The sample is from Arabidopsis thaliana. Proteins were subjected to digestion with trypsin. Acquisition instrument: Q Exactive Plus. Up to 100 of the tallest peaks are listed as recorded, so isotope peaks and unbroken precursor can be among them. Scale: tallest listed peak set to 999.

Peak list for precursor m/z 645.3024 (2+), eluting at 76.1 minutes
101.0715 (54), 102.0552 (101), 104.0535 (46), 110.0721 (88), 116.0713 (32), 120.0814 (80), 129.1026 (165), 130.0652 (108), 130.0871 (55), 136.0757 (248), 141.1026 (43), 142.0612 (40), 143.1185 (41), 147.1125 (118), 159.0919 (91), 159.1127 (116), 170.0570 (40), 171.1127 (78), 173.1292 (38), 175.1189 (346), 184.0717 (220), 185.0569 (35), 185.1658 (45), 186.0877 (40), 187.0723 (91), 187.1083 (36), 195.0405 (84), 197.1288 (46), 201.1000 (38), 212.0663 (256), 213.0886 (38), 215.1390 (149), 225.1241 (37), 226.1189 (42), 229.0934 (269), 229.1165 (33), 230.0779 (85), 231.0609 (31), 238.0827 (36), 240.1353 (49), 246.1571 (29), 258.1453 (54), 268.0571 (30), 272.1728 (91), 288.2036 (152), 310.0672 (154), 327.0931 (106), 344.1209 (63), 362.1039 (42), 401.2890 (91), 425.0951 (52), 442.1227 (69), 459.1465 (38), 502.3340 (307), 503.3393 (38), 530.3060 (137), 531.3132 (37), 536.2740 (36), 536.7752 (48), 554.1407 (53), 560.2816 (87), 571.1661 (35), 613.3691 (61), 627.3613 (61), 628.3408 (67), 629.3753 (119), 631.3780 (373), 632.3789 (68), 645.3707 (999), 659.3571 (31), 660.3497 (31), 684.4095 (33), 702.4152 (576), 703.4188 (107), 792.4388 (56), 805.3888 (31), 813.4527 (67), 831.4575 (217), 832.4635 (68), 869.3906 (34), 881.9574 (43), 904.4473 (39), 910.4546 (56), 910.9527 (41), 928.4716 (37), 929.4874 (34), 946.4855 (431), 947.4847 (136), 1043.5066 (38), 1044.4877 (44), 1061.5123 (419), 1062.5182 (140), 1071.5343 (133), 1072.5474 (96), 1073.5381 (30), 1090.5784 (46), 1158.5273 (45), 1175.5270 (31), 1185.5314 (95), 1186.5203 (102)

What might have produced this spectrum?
{"NNDDEAETLLR": "very high"}

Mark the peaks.
702.4152 = y6 | 946.4855 = y8 | 1061.5123 = y9 | 631.3780 = y5 | 175.1189 = y1 | 502.3340 = y4 | 229.0934 = b2 | 212.0663 = b2-NH3 | 831.4575 = y7 | 288.2036 = y2 | 215.1390 = internal-TL | 1062.5182 = y9 iso1 | 947.4847 = y8 iso1 | 703.4188 = y6 iso1 | 327.0931 = b3-NH3 | 102.0552 = imm. E | 401.2890 = y3 | 230.0779 = internal-ND | 442.1227 = b4-NH3 | 832.4635 = y7 iso1 | 632.3789 = y5 iso1 | 813.4527 = y7-H2O | 344.1209 = b3 | 613.3691 = y5-H2O | 197.1288 = internal-TL-H2O | 1158.5273 = y10-NH3 | 1044.4877 = y9-NH3 | 1043.5066 = y9-H2O | 503.3393 = y4 iso1 | 201.1000 = a2 | 459.1465 = b4 | 928.4716 = y8-H2O | 571.1661 = b5-NH3 | 684.4095 = y6-H2O | 231.0609 = internal-DD

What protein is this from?
Inositol hexakisphosphate and diphosphoinositol-pentakisphosphate kinase VIP1 (VIP1, F4J8C6), residues 963 to 973 (shared; other genes: 3).

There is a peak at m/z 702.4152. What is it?
It is y6 at m/z 702.4152: the last 6 residues (AETLLR), charge 1+.

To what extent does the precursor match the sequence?
With a calculated m/z of 645.3020, the error comes to +0.6 ppm.

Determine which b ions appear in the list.
b2, b3 and b4.